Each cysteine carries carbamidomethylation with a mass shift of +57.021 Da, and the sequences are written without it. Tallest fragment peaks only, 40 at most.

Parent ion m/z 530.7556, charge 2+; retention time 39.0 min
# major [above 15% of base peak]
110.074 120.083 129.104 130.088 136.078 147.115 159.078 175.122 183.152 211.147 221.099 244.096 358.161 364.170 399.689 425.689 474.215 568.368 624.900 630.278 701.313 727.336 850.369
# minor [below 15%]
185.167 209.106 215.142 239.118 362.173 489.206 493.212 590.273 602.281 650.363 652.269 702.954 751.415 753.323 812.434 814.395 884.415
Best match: LPPTYMHAM
Confidence in the match: 99%
Runners-up: none close
Mods: none; Elemental formula: C48H73N11O12S2; Calculated mass: 1059.4882 Da; Precursor mass error: +8.0 ppm; Matched intensity: 59%; Taxon: Homo sapiens
Peak assignments: 221.099 (y2); 358.161 (y3); 489.206 (y4); 652.269 (y5); 753.323 (y6); 850.369 (y7); 425.689 (y7++); 474.215 (y8++); 211.147 (b2); 183.152 (a2); 209.106 (internal HA); 590.273 (internal PPTYM); 630.278 (internal PTYMH); 701.313 (internal PTYMHA); 727.336 (internal PPTYMH); 110.074 (immonium H); 136.078 (immonium Y)

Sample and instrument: Taxonomy: Homo sapiens. The technique used to fragment the peptides was HCD.